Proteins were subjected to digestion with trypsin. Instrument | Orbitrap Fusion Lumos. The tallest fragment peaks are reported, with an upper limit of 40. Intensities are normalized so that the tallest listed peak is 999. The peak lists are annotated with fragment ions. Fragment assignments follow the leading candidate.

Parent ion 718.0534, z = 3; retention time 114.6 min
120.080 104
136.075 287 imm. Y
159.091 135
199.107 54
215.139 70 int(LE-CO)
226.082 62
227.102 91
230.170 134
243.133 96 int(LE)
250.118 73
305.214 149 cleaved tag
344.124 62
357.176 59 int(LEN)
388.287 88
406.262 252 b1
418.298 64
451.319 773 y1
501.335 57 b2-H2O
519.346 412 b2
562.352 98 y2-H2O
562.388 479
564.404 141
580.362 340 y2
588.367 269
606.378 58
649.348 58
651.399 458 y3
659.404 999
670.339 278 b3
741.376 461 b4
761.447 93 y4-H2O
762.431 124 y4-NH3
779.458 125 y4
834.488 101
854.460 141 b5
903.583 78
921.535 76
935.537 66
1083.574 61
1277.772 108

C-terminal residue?
Lysine, K.

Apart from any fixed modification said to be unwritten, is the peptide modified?
Yes, record a TMTpro tag on the N-terminus, trioxidation on C3 and a TMTpro tag on K13.

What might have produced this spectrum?
1) [TMTpro]-TIC[Trioxidation]AILENYQAEK[TMTpro] 90%